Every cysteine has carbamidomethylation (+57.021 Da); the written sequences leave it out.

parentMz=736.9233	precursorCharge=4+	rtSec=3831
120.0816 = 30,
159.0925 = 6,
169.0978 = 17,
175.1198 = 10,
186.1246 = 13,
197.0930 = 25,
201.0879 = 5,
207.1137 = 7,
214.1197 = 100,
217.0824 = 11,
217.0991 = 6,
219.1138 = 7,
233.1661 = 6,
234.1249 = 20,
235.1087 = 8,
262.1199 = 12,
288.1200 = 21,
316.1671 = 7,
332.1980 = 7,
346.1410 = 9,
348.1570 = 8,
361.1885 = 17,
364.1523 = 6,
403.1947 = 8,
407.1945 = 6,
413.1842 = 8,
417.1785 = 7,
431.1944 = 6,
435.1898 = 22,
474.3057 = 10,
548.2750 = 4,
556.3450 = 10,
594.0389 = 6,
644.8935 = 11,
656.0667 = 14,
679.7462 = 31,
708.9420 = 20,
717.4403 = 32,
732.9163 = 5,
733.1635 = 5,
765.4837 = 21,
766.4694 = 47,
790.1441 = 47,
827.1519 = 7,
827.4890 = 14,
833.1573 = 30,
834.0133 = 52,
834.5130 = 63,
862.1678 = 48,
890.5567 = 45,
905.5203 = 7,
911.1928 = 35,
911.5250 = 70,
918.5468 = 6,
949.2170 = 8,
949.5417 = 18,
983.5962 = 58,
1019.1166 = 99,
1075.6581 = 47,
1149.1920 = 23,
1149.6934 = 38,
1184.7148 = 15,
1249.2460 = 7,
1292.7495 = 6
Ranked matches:
- VNFSEAFIAWIHIKALRVFVESVLR, 0.99
PTMs: none; Molecular formula: C141H218N36O33; Monoisotopic mass: 2943.6487 Da; Explained intensity: 90%; From protein: V-type proton ATPase subunit C 2 (ATP6V1C2, Q8NEY4); Protein's organism: Homo sapiens; Observed mass: 2943.664 Da
Fragment matches: 120.0816 (Imm-F), 159.0925 (Imm-W), 175.1198 (y1), 186.1246 (a2), 197.0930 (b2-NH3), 201.0879 (int(EA)), 207.1137 (int(FS-CO)), 214.1197 (b2), 217.0824 (int(SE)), 217.0991 (int(FS-H2O)), 219.1138 (int(AF)), 234.1249 (int(NF-CO)), 235.1087 (int(FS)), 262.1199 (int(NF)), 288.1200 (int(SEA)), 332.1980 (int(AFI)), 346.1410 (int(FSE-H2O)), 348.1570 (int(EAF)), 361.1885 (b3), 364.1523 (int(FSE)), 431.1944 (b4-NH3), 435.1898 (int(FSEA)), 474.3057 (y4), 556.3450 (y14+++), 594.0389 (y15+++), 644.8935 (y11++), 656.0667 (y16+++), 679.7462 (y17+++), 708.9420 (y12++), 717.4403 (y18+++), 765.4837 (y13++), 766.4694 (y19+++), 790.1441 (y20+++), 833.1573 (y21+++), 834.0133 (y14++), 834.5130 (y14++ 13C), 862.1678 (y22+++), 890.5567 (y15++), 911.1928 (y23+++), 911.5250 (y23+++ 13C), 983.5962 (y16++), 1019.1166 (y17++), 1075.6581 (y18++), 1149.1920 (y19++), 1149.6934 (y19++ 13C), 1184.7148 (y20++), 1292.7495 (y22++)

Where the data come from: Derived from Homo sapiens. Cleaved with trypsin. Ion dissociation was performed by HCD.